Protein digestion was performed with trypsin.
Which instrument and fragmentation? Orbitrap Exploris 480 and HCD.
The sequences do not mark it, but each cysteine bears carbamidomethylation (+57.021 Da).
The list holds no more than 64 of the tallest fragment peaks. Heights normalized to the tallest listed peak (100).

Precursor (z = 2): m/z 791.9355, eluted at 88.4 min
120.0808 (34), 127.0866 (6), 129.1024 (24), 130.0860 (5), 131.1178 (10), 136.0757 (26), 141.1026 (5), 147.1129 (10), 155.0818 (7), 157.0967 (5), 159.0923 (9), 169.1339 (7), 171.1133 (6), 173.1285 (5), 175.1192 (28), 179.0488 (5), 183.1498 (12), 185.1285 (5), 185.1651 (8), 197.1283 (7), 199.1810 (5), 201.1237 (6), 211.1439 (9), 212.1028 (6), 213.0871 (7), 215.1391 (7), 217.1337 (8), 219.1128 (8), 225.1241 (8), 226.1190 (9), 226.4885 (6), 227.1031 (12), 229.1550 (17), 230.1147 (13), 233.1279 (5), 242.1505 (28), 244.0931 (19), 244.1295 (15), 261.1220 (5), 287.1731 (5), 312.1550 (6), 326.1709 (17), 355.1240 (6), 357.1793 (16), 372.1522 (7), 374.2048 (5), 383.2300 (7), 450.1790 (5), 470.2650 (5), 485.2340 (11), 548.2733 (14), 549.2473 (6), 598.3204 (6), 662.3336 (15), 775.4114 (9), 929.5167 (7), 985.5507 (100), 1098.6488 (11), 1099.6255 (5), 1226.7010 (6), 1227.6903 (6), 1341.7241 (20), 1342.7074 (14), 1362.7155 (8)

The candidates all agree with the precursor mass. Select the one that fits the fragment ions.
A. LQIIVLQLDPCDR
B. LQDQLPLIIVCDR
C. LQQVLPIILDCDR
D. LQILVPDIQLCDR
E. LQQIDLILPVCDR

Option B, LQDQLPLIIVCDR.

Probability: 99%
Annotated peaks:
175.12: y1
225.12: b2-NH3
242.15: b2
357.18: b3
372.15: QDQ internal
450.18: y3
485.23: b4
549.25: y4
598.32: b5
662.33: y5
775.41: y6
985.55: y8
1098.65: y9
1226.70: y10
1341.72: y11